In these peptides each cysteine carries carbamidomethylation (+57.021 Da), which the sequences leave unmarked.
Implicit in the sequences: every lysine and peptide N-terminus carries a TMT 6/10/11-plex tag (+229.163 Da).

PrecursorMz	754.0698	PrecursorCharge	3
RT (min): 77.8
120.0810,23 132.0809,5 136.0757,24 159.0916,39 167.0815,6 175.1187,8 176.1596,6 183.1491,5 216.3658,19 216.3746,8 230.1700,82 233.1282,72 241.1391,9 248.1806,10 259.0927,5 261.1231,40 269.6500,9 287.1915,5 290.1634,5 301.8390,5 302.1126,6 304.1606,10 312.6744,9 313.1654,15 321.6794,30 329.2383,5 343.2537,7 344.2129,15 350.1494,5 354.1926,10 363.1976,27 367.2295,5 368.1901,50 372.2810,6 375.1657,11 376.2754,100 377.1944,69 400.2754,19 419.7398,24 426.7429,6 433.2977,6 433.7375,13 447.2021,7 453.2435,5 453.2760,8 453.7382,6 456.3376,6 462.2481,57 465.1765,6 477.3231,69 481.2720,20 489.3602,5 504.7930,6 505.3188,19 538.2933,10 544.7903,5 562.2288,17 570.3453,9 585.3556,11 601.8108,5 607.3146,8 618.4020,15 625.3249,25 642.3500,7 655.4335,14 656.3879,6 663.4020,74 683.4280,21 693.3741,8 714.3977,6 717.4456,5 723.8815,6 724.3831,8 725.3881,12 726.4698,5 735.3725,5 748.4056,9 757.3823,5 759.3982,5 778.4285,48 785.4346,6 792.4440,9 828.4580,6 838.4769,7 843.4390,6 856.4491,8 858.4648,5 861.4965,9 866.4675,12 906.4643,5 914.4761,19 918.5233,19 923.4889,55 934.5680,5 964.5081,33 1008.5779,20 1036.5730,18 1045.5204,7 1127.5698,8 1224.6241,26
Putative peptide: NHGSQIGIPYWDWTK
Confidence in the match: firm
Other candidates: none
PTMs: only the fixed ones | Elemental formula: C100[13C]8H156N24[15N]2O27 | Error: +1.5 ppm | Intensity explained: 66% | From protein: Hemocyanin type 1 (A0A7R6RYX0) | Position in protein: 3010-3024 | Residues whose order the peaks leave open: none
Assigned peaks: Imm-Y (136.08), Imm-W (159.09), whole tag (230.17), internal-PY-CO (233.13), b2++ (241.14), internal-PY (261.12), b3++ (269.65), internal-WD (302.11), b4-H2O++ (304.16), b4++ (313.17), b1 (344.21), internal-YW (350.15), b5-H2O++ (368.19), y1 (376.28), b5++ (377.19), b6++ (433.74), internal-PYW (447.20), b7-H2O++ (453.24), a2 (453.28), b7-NH3++ (453.74), b7++ (462.25), internal-YWD (465.18), y2 (477.32), b2 (481.27), b3 (538.29), internal-PYWD (562.23), b4-H2O (607.31), b4 (625.32), y3 (663.40), b5-H2O (735.37), y4 (778.43), a6 (838.48), b6 (866.47), b7-NH3 (906.46), b7 (923.49), y5 (964.51), a8 (1008.58), b8 (1036.57), y6 (1127.57), y7 (1224.62)

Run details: The sample was sourced from Haliotis discus hannai. Enzyme: trypsin. Fragment spectra were generated by HCD and measured on LTQ FT.